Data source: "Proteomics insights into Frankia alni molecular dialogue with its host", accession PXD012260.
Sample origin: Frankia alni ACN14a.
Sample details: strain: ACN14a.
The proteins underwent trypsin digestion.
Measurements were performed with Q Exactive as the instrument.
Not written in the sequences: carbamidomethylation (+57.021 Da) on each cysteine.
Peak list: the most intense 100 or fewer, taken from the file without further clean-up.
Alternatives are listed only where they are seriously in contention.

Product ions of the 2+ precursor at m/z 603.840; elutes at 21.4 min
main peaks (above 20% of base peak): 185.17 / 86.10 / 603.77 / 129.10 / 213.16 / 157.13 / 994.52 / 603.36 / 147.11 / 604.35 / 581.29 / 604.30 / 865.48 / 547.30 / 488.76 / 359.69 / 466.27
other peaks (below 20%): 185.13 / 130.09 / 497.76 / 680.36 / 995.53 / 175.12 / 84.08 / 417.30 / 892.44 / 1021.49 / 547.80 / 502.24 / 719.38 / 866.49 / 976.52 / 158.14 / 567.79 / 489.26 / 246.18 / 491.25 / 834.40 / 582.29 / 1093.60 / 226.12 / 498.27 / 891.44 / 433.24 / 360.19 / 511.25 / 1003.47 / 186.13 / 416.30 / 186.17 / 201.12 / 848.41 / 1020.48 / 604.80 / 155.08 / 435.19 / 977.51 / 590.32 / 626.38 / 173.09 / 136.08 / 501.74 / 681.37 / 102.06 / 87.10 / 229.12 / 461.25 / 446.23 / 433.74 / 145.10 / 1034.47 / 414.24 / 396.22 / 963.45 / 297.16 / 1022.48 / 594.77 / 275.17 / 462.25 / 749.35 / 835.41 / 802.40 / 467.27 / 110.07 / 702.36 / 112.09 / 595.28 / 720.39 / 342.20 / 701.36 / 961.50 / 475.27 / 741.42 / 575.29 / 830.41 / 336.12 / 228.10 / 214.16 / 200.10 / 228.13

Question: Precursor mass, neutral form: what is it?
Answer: Using (m/z − 1.00728) × 2, the mass is 1205.665 Da.

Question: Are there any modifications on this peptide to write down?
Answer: Yes, the peptide has deamidation on N7.

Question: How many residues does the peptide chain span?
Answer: It contains 11 residues.

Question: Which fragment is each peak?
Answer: 84.08 K-NH3 immonium, 86.10 L/I immonium, 87.10 L/I immonium iso1, 102.06 E immonium, 129.10 y1-H2O, 130.09 y1-NH3, 136.08 Y immonium, 147.11 y1, 185.17 a2, 186.13 internal GK, 186.17 a2 iso1, 201.12 internal VE-CO, 213.16 b2, 214.16 b2 iso1, 229.12 internal VE, 246.18 y2, 336.12 internal N[+0.9840]GY, 342.20 b3, 396.22 y7-NH3++, 414.24 internal VEGK, 433.24 y8++, 433.74 y8++ iso1, 435.19 internal VN[+0.9840]GY, 466.27 y4, 467.27 y4 iso1, 488.76 y9-H2O++, 489.26 y9-H2O++ iso1, 497.76 y9++, 498.27 y9++ iso1, 547.30 y10++, 547.80 y10++ iso1, 581.29 y5, 582.29 y5 iso1, 626.38 b6, 680.36 y6, 681.37 y6 iso1, 741.42 b7, 865.48 y8, 866.49 y8 iso1, 961.50 b9, 976.52 y9-H2O, 994.52 y9, 995.53 y9 iso1

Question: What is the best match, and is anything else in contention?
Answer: IVEGKVN[+0.9840]GYVK [very high]

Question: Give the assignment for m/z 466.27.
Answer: The annotation at m/z 466.27 is y4, which stands for the last 4 residues (GYVK), charge 1+.

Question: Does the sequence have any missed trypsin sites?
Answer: Yes: after K5 (1 in all).